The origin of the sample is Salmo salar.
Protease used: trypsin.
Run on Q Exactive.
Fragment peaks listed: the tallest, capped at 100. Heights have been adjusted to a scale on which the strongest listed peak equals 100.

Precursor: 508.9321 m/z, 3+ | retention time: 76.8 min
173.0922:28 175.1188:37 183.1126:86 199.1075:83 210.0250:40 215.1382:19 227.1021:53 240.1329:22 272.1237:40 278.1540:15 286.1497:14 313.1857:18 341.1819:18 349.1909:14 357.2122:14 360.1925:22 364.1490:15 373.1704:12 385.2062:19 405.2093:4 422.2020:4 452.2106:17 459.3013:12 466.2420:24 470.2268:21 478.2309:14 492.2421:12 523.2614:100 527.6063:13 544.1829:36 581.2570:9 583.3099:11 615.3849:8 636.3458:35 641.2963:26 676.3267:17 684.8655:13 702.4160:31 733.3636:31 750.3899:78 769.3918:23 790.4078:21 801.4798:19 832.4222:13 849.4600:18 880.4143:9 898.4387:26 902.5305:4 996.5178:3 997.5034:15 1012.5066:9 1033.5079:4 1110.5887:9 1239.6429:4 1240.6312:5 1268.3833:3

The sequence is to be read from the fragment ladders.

For the precursor at m/z 508.9321 in charge state 3+, the neutral mass is 1523.774 Da.

From the C-terminus, the y series, with water plus one proton (19.018) as its origin:
y1 175.1188: +156.1010 = R
y3 466.2420: +291.1232 = perhaps Q + Y (order unknown)
y4 523.2614: +57.0194 = G
y5 636.3458: +113.0844 = L/I
y6 750.3899: +114.0441 = N
y7 849.4600: +99.0701 = V
y8 1012.5066: +163.0466 = Y
MH+ minus the last y ion: 512.28 = an unread stretch

Starting from a proton (1.007), the b series reads from the N-terminus:
b ion 272.1237: +271.1164 = perhaps D + R (order unknown)
b ion 385.2062: +113.0825 = L/I
b ion 676.3267: +291.1205 = perhaps Q + Y (order unknown)

Given the precursor mass, the b ion at 385.2062 and the y ion at 1012.5066 break bonds that are 128.08 apart: Q

Sequence with mass gaps: <271.1164>LQYVNLG<291.1232>R. I and L are not distinguished.

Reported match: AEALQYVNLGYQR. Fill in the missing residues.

AEA weighs 271.117, for the gap of 271.1164.
YQ weighs 291.122, for the gap of 291.1232.
Calculated mass 1523.773 Da; observed 1523.774 Da.

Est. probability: 0.99
Identified fragments:
173.0922 → a2+
175.1188 → y1+
272.1237 → b3+
286.1497 → y2-NH3+
313.1857 → internal ALQ
357.2122 → a4+
385.2062 → b4+
466.2420 → y3+
523.2614 → y4+
636.3458 → y5+
676.3267 → b6+
733.3636 → y6-NH3+
750.3899 → y6+
832.4222 → y7-NH3+
849.4600 → y7+
1012.5066 → y8+